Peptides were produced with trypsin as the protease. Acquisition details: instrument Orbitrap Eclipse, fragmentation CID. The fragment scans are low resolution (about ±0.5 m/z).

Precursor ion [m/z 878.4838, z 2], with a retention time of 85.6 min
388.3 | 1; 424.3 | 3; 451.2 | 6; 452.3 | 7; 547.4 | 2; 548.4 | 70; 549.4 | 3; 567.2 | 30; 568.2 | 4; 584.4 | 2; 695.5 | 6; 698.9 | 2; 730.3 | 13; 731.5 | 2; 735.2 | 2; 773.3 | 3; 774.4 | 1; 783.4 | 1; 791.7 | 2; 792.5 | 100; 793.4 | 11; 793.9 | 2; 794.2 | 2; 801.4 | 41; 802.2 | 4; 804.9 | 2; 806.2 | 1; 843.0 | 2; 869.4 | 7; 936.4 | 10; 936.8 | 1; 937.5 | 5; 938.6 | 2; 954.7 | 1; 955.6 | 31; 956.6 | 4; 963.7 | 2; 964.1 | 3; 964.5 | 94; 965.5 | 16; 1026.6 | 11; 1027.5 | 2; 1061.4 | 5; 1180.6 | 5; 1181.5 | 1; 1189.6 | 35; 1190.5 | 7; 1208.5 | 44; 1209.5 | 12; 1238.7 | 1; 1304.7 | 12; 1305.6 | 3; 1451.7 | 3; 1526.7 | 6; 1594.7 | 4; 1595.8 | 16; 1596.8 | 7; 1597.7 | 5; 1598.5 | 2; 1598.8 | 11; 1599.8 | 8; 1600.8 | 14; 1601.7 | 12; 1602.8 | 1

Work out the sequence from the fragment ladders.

The precursor at m/z 878.4838, charge 2+, has a neutral mass of 1754.953 Da.

Start at 19.018 (water plus a proton) and follow the y series from the C-terminus:
y1 451.2: +432.2 = K(+304.21)
y2 548.4: +97.2 = P
y3 695.5: +147.1 = F
y4 792.5: +97.0 = P
y5 955.6: +163.1 = Y
y6 1026.6: +71.0 = A
y7 1189.6: +163.0 = Y
y8 1304.7: +115.1 = D
What is left from the last y ion to MH+: 451.3 = F with the terminal +304.21

Beginning at a proton (1.007), read the b ions from the N-terminus:
b1 452.3: +451.3 = F with the terminal +304.21
b2 567.2: +114.9 = D
b3 730.3: +163.1 = Y
b4 801.4: +71.1 = A
b5 964.5: +163.1 = Y
b6 1061.4: +96.9 = P
b7 1208.5: +147.1 = F
From the last b ion to the whole peptide (MH+, less water): 529.4 = a gap consistent with K(+304.21) + P

This spectrum was matched to [TMTpro]-FDYAYPFPK[TMTpro], which has a computed mass of 1754.953 Da.

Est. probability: 0.99
Assigned peaks:
ion	m/z
y4+	792.5
b5+	964.5
y2+	548.4
b7+	1208.5
b4+	801.4
y7+	1189.6
y5+	955.6
b2+	567.2
b5+ M+1	965.5
b3+	730.3
y8+	1304.7
b7+ M+1	1209.5
y4+ M+1	793.4
y6+	1026.6
a5+	936.4
b1+	452.3
precursor-H2O++	869.4
y1+	451.2
y3+	695.5
a7+	1180.6
b6+	1061.4
b2+ M+1	568.2
y5+ M+1	956.6
b4+ M+1	802.2
a4+	773.3
a1+	424.3
b3+ M+1	731.5
y6+ M+1	1027.5
b4-H2O+	783.4